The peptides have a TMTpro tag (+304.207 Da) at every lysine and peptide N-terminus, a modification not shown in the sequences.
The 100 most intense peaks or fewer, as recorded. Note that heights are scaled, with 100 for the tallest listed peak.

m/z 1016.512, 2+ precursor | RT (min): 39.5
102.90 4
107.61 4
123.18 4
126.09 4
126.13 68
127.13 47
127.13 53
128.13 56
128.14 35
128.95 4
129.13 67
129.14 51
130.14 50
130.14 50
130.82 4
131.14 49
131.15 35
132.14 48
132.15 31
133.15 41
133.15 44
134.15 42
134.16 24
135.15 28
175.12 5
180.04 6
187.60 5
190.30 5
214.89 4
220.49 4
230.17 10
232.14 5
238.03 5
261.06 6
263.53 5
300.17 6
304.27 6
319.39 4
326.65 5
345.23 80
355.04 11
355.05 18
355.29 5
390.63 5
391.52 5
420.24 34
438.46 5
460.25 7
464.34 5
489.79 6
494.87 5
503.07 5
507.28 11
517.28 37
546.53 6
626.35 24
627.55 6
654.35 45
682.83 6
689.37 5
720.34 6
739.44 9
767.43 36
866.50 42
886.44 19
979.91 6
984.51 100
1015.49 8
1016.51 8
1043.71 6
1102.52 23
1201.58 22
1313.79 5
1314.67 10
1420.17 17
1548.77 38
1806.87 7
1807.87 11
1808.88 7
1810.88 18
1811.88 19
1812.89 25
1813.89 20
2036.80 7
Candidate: DSFIVSEGANTM(+15.99)DIGR
Confidence: confident
PTMs: oxidation on M12 | Chemical formula: C79[13C]7H139N21[15N]2O31S | Monoisotopic mass: 2030.9904 Da | Intensity explained: 78% | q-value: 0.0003 | Protein: 2-hydroxyacyl-CoA lyase 1 (Hacl1, Q9QXE0) | Position in protein: 394-409 | Protein's organism: Mus musculus
Identified fragments:
- y1, 175.12
- y2, 232.14
- y3, 345.23
- y4, 460.25
- b1, 420.24
- b2, 507.28
- b3, 654.35
- b4, 767.43
- b5, 866.50
- y9-CH4SO, 886.44
- y10-CH4SO, 1015.49
- y11-CH4SO, 1102.52
- y12-CH4SO, 1201.58
- y13-CH4SO, 1314.67
- y15-CH4SO, 1548.77
- a3, 626.35
- a4, 739.44
- p-CH4SO²⁺, 984.51
- p²⁺, 1016.51
- reporter, 126.13
- reporter, 127.13
- reporter, 127.13
- reporter, 128.13
- reporter, 128.14
- reporter, 129.13
- reporter, 129.14
- reporter, 130.14
- reporter, 130.14
- reporter, 131.14
- reporter, 131.15
- reporter, 132.14
- reporter, 132.15
- reporter, 133.15
- reporter, 133.15
- reporter, 134.15
- reporter, 134.16
- reporter, 135.15

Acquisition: The sample was sourced from Mus musculus. Conditions of this sample: run type: fraction series; material: white adipose tissue; fraction: basic pH reverse phase fraction 19. Digestion of the proteins employed trypsin. Instrument and fragmentation method: Q Exactive HF, HCD.